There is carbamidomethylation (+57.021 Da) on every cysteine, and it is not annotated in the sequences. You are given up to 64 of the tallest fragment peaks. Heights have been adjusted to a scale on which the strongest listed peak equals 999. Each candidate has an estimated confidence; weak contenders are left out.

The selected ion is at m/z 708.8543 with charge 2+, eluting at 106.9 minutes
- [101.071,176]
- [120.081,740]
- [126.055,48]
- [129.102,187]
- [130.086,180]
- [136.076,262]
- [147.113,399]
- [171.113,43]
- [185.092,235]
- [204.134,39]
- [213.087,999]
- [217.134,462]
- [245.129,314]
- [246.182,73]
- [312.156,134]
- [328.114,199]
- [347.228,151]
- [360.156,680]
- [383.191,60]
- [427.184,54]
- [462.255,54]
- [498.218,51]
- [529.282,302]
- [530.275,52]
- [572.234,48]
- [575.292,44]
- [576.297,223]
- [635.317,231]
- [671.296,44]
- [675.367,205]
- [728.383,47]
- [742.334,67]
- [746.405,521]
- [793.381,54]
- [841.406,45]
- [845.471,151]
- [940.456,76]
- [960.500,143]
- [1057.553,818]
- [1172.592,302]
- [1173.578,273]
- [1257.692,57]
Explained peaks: y1 +K (147.113), y2 +V (246.182), y3 +T (347.228), y4 +D (462.255), y5 +N (576.297), y6 +V (675.367), y7 +A (746.405), y8 +V (845.471), y9 +D (960.500), y10 +P (1057.553), y10++ (529.282), y11 +D (1172.592), y12++ +P (635.317), b2 +FP (245.129), b3 +D (360.156), b5 +PD (572.234), b6 +V (671.296), b7 +A (742.334), b8 +V (841.406), y1-H2O (129.102), y1-NH3 (130.086), y7-H2O (728.383), a2 (217.134), internal-VA (171.113), internal-PD-CO (185.092), internal-PD (213.087), internal-PDV (312.156), internal-DPD (328.114), internal-PDVA (383.191), internal-DPDV (427.184), imm F (120.081)
What it could be:
1) FPDPDVAVNDTVK, high
Mods: none | Monoisotopic mass: 1415.6933 Da | Precursor error: +0.6 ppm | Matched intensity: 88% | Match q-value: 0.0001 | From protein: 40S ribosomal protein S4 (RS4, B8BVV7) | Residues: 149-161 | Precursor neutral mass: 1415.694 Da | Residues the ladder does not order: none

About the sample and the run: The study asks how marine diatoms respond at the proteome level to scarce zinc and cobalt, and identifies two Zn/Co responsive proteins (ZCRP-A and ZCRP-B). In this dataset, Thalassiosira pseudonana cultures grown with added zinc (no cobalt) or with a range of added cobalt (no zinc) were analysed by label-free global proteomics. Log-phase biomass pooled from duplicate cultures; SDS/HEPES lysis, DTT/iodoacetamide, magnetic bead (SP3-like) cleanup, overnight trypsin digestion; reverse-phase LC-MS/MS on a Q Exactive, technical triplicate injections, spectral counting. Experimental condition: organism: Thalassiosira pseudonana; strain: CCMP1335; material: whole cells; treatment: zinc added (no cobalt); time: log phase; medium: EDTA-buffered trace metal seawater medium. Peptides were generated by digestion with trypsin. Run on Q Exactive.